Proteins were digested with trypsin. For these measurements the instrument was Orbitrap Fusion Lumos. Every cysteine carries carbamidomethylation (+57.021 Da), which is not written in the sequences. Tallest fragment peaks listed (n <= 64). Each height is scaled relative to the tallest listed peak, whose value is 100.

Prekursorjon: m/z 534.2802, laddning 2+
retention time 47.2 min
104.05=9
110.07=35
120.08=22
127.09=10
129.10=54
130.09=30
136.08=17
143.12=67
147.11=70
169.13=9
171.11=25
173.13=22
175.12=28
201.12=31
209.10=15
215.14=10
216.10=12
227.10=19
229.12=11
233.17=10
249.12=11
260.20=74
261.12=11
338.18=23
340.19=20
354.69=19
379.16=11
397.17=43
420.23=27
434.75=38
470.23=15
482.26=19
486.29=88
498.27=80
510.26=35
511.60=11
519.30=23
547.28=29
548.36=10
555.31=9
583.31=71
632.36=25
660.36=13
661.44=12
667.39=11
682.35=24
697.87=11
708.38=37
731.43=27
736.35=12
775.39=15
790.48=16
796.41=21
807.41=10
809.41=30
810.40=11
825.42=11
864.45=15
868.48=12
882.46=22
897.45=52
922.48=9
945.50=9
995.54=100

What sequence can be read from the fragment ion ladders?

Taking the precursor at m/z 534.2802 with its charge of 2+, we get a neutral mass of 1066.546 Da.

Take water plus a proton (19.018) as the start and read the y series from the C-terminus:
y1 147.11: +128.09 = K
y2 260.20: +113.09 = L/I
y3 420.23: +160.03 = C(+57.02)
y4 519.30: +99.07 = V
y5 682.35: +163.05 = Y
y6 796.41: +114.06 = N
y7 897.45: +101.04 = T
Beyond the last y ion, up to the whole peptide (MH+): 170.10 = a mass that would fit A + V, or G + L/I

Putting the steps together: (170.10 Da)TNYVCLK. This is not a full sequence. L stands for leucine or isoleucine, which have the same mass.

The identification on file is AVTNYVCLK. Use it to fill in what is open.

170.10 Da is AV, whose residues add up to 170.106.
Its calculated mass is 1066.548 Da, and the precursor gives 1066.546.

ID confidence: high
Matched peaks:
129.10,y1-H2O
130.09,y1-NH3
136.08,imm(Y)
143.12,a2
147.11,y1
171.11,b2
260.20,y2
379.16,TNY internal
420.23,y3
519.30,y4
682.35,y5
796.41,y6
897.45,y7